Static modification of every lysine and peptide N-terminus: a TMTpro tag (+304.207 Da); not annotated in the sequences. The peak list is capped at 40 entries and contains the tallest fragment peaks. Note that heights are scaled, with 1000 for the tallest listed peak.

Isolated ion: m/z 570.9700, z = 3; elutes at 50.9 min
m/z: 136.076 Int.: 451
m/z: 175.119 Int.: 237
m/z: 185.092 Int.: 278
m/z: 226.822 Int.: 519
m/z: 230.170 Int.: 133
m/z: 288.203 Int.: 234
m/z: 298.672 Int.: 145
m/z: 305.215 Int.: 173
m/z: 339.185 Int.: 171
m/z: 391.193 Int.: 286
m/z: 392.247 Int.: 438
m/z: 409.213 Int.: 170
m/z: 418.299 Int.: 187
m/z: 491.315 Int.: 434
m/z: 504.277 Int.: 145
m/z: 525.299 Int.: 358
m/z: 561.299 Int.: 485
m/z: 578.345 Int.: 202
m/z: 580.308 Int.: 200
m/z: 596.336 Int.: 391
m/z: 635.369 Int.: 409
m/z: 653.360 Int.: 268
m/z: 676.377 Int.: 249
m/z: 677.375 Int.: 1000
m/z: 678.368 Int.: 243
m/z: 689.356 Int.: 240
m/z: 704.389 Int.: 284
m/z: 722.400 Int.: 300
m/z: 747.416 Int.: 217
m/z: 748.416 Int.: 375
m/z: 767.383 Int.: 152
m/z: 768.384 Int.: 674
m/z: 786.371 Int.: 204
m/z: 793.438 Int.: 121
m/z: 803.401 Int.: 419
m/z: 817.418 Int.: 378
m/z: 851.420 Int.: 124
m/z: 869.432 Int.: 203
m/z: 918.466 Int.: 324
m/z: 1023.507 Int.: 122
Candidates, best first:
#1 SVSGSATGT[-18.0106]PYELR (85%)
Modifications: dehydration on T9
Bond coverage: 11 of 13
Stretches of unproven order: G8-T9, Y11-E12
Peak annotations: y1 (175.119), y2 (288.203), y4 (580.308), y5++ (339.185), y7 (817.418), y7++ (409.213), y8 (918.466), b1 (392.247), b2 (491.315), b3 (578.345), b4 (635.369), b5 (722.400), b6 (793.438), b5-H2O (704.389), immonium Y (136.076), cleaved tag (305.215)

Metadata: The peptides result from digestion with trypsin. Measurements were performed with Orbitrap Fusion Lumos as the instrument.